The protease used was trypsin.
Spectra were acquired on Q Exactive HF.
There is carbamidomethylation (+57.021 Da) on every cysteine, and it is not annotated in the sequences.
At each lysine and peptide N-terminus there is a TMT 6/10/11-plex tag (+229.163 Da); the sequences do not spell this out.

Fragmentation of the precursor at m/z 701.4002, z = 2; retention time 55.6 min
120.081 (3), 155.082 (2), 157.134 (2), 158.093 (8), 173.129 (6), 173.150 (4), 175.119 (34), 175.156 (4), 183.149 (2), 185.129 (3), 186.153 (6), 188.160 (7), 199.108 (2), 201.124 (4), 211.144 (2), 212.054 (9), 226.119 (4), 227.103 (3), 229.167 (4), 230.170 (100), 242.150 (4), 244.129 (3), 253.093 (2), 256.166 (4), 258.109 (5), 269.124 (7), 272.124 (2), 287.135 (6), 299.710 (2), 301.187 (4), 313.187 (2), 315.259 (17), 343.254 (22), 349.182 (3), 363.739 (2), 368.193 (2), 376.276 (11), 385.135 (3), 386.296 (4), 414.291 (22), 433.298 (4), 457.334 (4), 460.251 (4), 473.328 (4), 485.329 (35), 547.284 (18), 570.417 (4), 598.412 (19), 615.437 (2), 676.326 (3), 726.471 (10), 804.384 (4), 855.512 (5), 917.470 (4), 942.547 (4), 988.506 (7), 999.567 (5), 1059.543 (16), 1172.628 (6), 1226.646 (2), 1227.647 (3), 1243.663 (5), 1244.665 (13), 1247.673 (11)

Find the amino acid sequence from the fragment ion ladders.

The precursor's neutral mass is 1400.786 Da, given m/z 701.4002 and charge 2+.

Stepping through the y ions from the C-terminus, beginning from water plus a proton (19.018):
y1 175.119: +156.101 = R
y ion 460.251: +285.132 = possibly E + R, or V + W (order not shown)
y ion 547.284: +87.033 = S
y ion 676.326: +129.042 = E
y ion 804.384: +128.058 = Q
y ion 917.470: +113.086 = L/I
y ion 988.506: +71.036 = A
y ion 1059.543: +71.037 = A
From the final y ion to the full peptide (MH+): 342.25 = L/I with the terminal +229.16

b series read N-terminus first; origin at a proton (1.007):
b1 343.254: +342.247 = L/I with the terminal +229.16
b2 414.291: +71.037 = A
b3 485.329: +71.038 = A
b4 598.412: +113.083 = L/I
b5 726.471: +128.059 = Q
b6 855.512: +129.041 = E
b7 942.547: +87.035 = S
b8 999.567: +57.020 = G
End of the b ladder to MH+ - H2O: 384.22 = a stretch of undetermined residues

Across the two ladders, b 999.567 to the complement of y 175.119: 228.11 = possibly D + L/I, or E + V (order not shown)

So far the sequence reads LAALQESG{228.11}R, with masses in place of the unread parts. Read L as L or I.

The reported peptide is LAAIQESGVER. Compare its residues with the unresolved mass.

VE weighs 228.111, for the gap of 228.11.
Total: 1400.783 Da calculated, 1400.786 Da from the precursor.

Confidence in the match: 99%
Fragment matches:
mz,ion
157.134,int. AI-CO
158.093,y1-NH3
175.119,y1
185.129,int. AI
226.119,int. SGV-H2O
230.170,cleaved tag
242.150,int. IQ
244.129,int. SGV
256.166,int. AAI
258.109,int. QE
287.135,y2-NH3
313.187,int. AIQ
315.259,a1
343.254,b1
386.296,a2
414.291,b2
457.334,a3
460.251,y4
485.329,b3
547.284,y5
570.417,a4
598.412,b4
676.326,y6
726.471,b5
804.384,y7
855.512,b6
917.470,y8
942.547,b7
988.506,y9
999.567,b8
1059.543,y10